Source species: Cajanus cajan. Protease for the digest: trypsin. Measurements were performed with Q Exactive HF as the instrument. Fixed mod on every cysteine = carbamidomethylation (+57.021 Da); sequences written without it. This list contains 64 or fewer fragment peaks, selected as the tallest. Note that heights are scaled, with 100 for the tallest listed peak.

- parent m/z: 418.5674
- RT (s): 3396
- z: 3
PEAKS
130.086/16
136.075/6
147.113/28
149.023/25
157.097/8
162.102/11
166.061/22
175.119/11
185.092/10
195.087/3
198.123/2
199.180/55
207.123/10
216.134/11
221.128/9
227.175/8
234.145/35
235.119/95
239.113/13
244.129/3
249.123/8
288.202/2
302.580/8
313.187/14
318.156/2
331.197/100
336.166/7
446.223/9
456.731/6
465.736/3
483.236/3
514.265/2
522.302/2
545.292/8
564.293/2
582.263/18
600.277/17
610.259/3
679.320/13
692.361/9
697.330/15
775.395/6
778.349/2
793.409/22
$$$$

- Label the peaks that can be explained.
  {"y1-NH3": 130.09, "y1": 147.11, "y3-H2O++": 157.10, "internal-PS": 185.09, "a2": 199.18, "internal-PH-CO": 207.12, "y2-H2O": 216.13, "internal-TF-CO": 221.13, "b2": 227.18, "y2": 234.15, "internal-PH": 235.12, "internal-HT": 239.11, "internal-TF": 249.12, "y3-H2O": 313.19, "internal-PHT-H2O": 318.16, "y3": 331.20, "internal-PHT": 336.17, "y4": 446.22, "y8-H2O++": 456.73, "y8++": 465.74, "internal-PHTF": 483.24, "y9++": 514.27, "y5": 545.29, "y6": 692.36, "internal-PHTFVD": 697.33, "y7-H2O": 775.40, "y7": 793.41}

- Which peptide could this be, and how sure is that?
  LLPHTFVDPSK
Estimated confidence: near certain

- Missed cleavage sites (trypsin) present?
  The peptide contains none.

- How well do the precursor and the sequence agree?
  Referenced to the computed m/z of 418.5678, the error is -1.0 ppm.

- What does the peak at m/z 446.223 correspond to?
  m/z 446.223 represents y4, namely the last 4 residues (DPSK), charge 1+.